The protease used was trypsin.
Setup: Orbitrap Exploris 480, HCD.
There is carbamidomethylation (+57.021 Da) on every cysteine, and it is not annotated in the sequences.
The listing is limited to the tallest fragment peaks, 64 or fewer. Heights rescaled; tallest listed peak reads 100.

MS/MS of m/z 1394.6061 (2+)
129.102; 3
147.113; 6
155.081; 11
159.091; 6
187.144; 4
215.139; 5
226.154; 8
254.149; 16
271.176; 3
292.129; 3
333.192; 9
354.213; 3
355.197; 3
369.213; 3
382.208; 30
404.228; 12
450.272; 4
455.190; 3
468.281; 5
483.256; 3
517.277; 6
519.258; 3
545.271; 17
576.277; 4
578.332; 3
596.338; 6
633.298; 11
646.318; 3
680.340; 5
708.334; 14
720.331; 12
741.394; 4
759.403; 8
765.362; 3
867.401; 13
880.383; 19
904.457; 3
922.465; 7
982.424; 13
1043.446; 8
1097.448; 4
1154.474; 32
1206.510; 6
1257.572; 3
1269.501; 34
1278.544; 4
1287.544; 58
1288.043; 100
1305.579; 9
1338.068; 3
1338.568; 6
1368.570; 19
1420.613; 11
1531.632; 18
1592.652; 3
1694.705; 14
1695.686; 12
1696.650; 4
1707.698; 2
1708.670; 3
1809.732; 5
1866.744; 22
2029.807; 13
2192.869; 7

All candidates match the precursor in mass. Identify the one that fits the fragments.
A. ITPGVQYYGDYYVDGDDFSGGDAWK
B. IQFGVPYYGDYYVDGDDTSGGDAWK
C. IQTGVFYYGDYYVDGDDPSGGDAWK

A
The b and y ion matches total 28 for A, 8 for B and 8 for C.

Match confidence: near certain
Matched peaks: 129.102 [y1-18] | 147.113 [y1] | 155.081 [internal PG] | 159.091 [imm W] | 187.144 [a2] | 215.139 [b2] | 254.149 [internal PGV] | 292.129 [internal QY] | 333.192 [y2] | 355.197 [internal TPGV] | 369.213 [b4] | 382.208 [internal PGVQ] | 404.228 [y3] | 450.272 [b5-18] | 455.190 [internal QYY] | 468.281 [b5] | 519.258 [y4] | 545.271 [internal PGVQY] | 576.277 [y5] | 578.332 [b6-18] | 596.338 [b6] | 633.298 [y6] | 708.334 [internal PGVQYY] | 720.331 [y7] | 741.394 [b7-18] | 759.403 [b7] | 867.401 [y8] | 904.457 [b8-18] | 922.465 [b8] | 982.424 [y9] | 1097.448 [y10] | 1154.474 [y11] | 1257.572 [b11] | 1269.501 [y12] | 1278.544 [y23-18^2+] | 1287.544 [y23^2+] | 1288.043 [y23^2+ iso1] | 1338.068 [y24^2+] | 1338.568 [y24^2+ iso1] | 1368.570 [y13] | 1531.632 [y14] | 1694.705 [y15] | 1809.732 [y16] | 1866.744 [y17] | 2029.807 [y18] | 2192.869 [y19]